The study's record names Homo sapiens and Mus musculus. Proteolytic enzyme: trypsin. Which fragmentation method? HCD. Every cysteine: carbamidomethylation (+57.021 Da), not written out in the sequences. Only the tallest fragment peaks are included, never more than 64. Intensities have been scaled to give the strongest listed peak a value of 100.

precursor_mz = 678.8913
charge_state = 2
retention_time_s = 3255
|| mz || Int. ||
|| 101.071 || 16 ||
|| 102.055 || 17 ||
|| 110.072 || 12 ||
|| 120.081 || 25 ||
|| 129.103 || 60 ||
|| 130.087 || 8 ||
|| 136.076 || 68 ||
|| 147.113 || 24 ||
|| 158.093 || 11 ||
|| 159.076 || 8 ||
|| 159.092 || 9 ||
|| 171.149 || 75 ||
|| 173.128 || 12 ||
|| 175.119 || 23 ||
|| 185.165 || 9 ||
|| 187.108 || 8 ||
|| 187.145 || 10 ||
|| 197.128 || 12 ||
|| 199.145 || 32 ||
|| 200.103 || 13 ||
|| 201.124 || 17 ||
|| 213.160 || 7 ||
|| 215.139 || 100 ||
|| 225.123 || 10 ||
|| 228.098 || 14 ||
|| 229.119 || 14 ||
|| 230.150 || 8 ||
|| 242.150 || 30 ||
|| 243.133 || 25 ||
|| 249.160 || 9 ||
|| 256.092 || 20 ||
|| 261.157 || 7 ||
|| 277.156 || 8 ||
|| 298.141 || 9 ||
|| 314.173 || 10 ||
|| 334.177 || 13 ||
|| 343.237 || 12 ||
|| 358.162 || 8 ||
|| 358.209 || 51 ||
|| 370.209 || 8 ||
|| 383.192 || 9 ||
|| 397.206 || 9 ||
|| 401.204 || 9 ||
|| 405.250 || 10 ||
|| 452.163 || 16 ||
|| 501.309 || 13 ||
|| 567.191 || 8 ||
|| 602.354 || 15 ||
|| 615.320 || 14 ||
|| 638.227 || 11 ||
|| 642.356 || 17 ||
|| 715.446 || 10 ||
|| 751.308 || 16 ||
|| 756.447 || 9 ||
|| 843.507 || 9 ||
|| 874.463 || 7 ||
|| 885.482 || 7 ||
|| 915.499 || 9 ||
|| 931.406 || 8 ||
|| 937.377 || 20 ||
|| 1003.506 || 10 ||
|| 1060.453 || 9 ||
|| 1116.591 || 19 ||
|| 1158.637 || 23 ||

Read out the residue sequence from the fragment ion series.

Given a precursor m/z of 678.8913 and a charge of 2+, the neutral mass equals 1355.768 Da.

The y series goes from the C-terminus, and its starting value is water plus a proton (19.018):
y2 215.139: +196.121 = possibly P + V (order not shown)
y3 343.237: +128.098 = K
y5 501.309: +158.072 = possibly A + S, or G + T (order not shown)
y6 602.354: +101.045 = T
y7 715.446: +113.092 = L/I
y8 843.507: +128.061 = Q
y ion 1158.637: +315.130 = possibly E + W (order not shown)
From the final y ion to the full peptide (MH+): 198.14 = perhaps V + V

b series, read from the N-terminus, beginning at a proton (1.007):
b2 199.145: +198.138 = perhaps V + V
b3 314.173: +115.028 = D
b4 401.204: +87.031 = S
b6 642.356: +241.152 = possibly L/I + Q (order not shown)

Given the precursor mass, the b ion at 401.204 and the y ion at 843.507 break bonds that are 113.07 apart: L/I

Together the steps give [gap 198.138]DSLQLT[gap 158.072]K[gap 196.121], with each open stretch written as its mass. Leu and Ile weigh the same, so both are written L.

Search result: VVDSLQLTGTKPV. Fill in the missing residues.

- VV: calculated 198.137, observed 198.138
- GT: calculated 158.069, observed 158.072
- PV: calculated 196.121, observed 196.121
Peptide mass: 1355.766 Da (calculated).

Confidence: 0.99
Explained peaks: 215.139 y2; 343.237 y3; 501.309 y5; 602.354 y6; 715.446 y7; 843.507 y8; 1158.637 y11; 199.145 b2; 314.173 b3; 401.204 b4; 642.356 b6; 197.128 y2-H2O; 383.192 b4-H2O; 171.149 a2; 101.071 immonium Q